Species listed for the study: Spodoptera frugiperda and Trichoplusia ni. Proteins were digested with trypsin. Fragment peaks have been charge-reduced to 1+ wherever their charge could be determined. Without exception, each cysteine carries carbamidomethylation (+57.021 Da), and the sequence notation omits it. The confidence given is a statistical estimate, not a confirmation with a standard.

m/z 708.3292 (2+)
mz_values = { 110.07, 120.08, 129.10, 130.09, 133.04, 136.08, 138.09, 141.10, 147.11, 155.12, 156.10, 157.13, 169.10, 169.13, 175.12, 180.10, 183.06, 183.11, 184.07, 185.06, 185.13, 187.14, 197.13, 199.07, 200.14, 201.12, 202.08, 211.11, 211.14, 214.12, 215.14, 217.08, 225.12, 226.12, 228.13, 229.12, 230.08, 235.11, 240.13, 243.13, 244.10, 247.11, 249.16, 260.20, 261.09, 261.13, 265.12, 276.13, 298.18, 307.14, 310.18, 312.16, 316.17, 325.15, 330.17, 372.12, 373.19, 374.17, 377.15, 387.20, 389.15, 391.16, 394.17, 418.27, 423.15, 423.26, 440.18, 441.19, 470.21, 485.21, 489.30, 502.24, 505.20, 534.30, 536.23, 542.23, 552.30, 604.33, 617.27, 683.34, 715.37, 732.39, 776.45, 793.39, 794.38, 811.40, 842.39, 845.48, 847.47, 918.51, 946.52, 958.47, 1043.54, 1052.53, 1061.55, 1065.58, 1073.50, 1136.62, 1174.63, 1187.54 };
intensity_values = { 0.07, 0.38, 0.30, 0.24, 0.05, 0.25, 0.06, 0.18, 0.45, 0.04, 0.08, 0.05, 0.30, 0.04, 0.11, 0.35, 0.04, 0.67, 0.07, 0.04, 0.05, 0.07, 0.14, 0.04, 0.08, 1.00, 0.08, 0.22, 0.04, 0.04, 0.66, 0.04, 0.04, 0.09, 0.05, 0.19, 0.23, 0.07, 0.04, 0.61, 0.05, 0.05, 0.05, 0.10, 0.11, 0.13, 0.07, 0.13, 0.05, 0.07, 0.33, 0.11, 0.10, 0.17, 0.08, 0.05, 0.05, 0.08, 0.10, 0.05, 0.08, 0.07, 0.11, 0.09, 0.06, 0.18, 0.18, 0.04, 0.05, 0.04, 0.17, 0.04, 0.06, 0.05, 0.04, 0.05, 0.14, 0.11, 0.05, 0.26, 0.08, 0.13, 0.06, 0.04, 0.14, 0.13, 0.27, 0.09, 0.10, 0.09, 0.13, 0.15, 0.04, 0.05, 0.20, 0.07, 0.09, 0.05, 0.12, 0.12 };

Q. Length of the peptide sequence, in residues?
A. 11 residues long.

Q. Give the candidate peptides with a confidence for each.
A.
- EVNDFQMELYK	very high

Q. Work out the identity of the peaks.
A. 120.08 imm. F, 129.10 y1-H2O, 130.09 y1-NH3, 136.08 imm. Y, 147.11 y1, 201.12 a2, 211.11 b2-H2O, 229.12 b2, 310.18 y2, 325.15 b3-H2O, 374.17 internal-MEL, 377.15 internal-NDF, 389.15 internal-QME, 391.16 internal-DFQ, 423.26 y3, 440.18 b4-H2O, 505.20 internal-NDFQ, 534.30 y4-H2O, 552.30 y4, 683.34 y5, 793.39 y6-H2O, 794.38 y6-NH3, 811.40 y6, 958.47 y7, 1073.50 y8, 1187.54 y9

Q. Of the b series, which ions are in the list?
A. b2.

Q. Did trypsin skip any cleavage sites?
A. Missed sites: 0.

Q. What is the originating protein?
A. Nuclear pore complex protein Nup214 (LOC118264359, A0A9R0E7Z1, Spodoptera frugiperda), residues 555 to 565 (not unique: other genes encoding it, 3).

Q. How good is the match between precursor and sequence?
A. That is an error of 0.0 ppm, since the calculated m/z is 708.3292.